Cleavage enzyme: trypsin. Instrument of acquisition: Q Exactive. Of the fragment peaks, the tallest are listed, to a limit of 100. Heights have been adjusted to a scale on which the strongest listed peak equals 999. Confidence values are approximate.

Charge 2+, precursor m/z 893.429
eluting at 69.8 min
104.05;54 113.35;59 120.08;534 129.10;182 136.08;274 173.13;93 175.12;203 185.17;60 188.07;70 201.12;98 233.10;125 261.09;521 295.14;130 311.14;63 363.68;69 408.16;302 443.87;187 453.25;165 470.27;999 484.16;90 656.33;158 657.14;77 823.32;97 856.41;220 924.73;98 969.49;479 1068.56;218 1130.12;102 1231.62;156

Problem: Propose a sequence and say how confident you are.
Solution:
1. MEFFYVIAEGEPPTR, 99%

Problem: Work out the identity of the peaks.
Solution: y1+ 175.12, y4+ 470.27, y6+ 656.33, y8+ 856.41, y9+ 969.49, y10+ 1068.56, y11+ 1231.62, b2+ 261.09, b3+ 408.16, y4-NH3+ 453.25, a2+ 233.10, internal FF 295.14, internal FY 311.14, immonium M 104.05, immonium F 120.08, immonium Y 136.08

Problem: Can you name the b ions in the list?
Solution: b2 and b3.

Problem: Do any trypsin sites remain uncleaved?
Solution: None.

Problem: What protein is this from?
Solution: DUF342 domain-containing protein (FUT82_06145, A0A0B7GQR1, Treponema phagedenis), residues 141 to 155.

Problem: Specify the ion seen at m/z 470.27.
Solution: m/z 470.27 is y4+: the last 4 residues (PPTR), charge 1+.